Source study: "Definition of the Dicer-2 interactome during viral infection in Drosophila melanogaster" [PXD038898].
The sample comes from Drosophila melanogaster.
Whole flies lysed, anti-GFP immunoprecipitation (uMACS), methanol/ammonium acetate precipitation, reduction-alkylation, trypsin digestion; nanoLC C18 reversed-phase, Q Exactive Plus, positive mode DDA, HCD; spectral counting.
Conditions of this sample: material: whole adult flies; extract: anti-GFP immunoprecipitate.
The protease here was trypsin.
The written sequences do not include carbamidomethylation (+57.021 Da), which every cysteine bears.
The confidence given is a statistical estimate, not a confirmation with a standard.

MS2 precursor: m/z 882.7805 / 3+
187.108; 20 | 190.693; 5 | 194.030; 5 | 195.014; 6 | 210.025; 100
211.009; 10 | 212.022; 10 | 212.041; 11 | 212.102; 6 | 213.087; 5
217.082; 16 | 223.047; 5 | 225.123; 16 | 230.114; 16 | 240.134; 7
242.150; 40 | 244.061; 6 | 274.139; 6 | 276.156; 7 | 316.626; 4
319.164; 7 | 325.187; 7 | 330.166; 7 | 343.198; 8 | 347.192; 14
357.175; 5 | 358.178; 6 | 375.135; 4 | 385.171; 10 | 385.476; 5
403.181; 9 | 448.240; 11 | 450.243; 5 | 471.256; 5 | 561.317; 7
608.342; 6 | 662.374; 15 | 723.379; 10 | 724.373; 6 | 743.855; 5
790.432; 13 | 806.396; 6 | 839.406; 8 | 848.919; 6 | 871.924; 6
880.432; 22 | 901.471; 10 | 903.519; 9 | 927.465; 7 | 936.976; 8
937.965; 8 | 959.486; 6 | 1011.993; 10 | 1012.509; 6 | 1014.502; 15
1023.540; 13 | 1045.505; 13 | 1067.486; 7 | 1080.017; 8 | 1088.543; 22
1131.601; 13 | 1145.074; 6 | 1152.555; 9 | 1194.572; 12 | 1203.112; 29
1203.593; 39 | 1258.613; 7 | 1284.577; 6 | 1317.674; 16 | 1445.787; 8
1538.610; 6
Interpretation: IQTQMQDLNEKWNNLQTLTAEK
Match probability: 0.99
Not ruled out: -
PTMs: none | Chemical formula: C113H184N32O39S | Bond coverage: 14 of 21 | Protein match: Spectrin alpha chain (alpha-Spec, P13395) | Position in protein: 1152-1173 | Order not shown by the fragments: I1-Q2, M5-D7, L8-E10, E21-K22
Labelled peaks: internal QT-18 at 212.102, b2-17 at 225.123, internal QT at 230.114, b2 at 242.150, y2 at 276.156, b3-18 at 325.187, y3-17 at 330.166, b3 at 343.198, y3 at 347.192, internal QDL at 357.175, internal MQD at 375.135, y4 at 448.240, b4 at 471.256, y5 at 561.317, y6 at 662.374, y12^2+ at 723.379, y7 at 790.432, b13-18^2+ at 806.396, y15^2+ at 901.471, y8 at 903.519, y17-17^2+ at 1014.502, y18-17^2+ at 1080.017, y18^2+ at 1088.543, y10 at 1131.601, y19^2+ at 1152.555, y20-17^2+ at 1194.572, y20^2+ at 1203.112, y21-17^2+ at 1258.613, y11 at 1317.674, y12 at 1445.787